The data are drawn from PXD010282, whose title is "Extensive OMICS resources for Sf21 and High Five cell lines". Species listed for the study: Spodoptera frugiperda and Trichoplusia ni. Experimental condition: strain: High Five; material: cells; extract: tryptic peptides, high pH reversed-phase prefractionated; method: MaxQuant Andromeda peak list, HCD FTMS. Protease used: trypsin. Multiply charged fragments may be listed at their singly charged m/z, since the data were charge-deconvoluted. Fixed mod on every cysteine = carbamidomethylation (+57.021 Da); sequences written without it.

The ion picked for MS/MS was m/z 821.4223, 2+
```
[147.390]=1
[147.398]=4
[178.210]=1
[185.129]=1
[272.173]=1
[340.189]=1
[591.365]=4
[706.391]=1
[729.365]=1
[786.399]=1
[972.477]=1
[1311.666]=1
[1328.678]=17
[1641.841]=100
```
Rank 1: LAEPELAAATCSRPR 0.60
Precursor neutral mass: 1640.830 Da
Fragment ions: y2 272.173; y12 1328.678; y13++ 729.365; b2 185.129; y9-NH3 972.477; y12-NH3 1311.666; b7-H2O 706.391; precursor 1641.841